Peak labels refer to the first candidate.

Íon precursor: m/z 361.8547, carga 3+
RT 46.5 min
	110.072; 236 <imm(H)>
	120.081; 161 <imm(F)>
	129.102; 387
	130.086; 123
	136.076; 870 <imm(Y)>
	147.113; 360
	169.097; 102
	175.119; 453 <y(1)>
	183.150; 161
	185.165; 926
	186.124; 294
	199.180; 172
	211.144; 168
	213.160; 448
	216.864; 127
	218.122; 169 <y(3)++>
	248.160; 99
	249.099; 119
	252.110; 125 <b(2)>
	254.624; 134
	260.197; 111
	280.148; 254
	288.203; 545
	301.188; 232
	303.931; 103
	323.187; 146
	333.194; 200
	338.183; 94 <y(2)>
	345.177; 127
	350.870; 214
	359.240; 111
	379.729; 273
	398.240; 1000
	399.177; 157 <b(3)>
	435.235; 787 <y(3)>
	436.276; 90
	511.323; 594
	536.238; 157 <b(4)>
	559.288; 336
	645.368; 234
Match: NHFHLPYR (prob. 0.99)
Modified residues: none; Monoisotopic mass: 1082.5410 Da; Precursor error: +1.2 ppm; Share of listed intensity explained: 28%; Bond coverage: 6 of 7

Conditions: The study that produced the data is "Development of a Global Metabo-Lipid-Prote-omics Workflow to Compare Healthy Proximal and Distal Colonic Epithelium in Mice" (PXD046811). Biological source: Mus musculus. Experimental condition: genotype: wild type; health: healthy. Peptides were generated by digestion with trypsin. Fragment spectra were generated by HCD and measured on Q Exactive HF-X.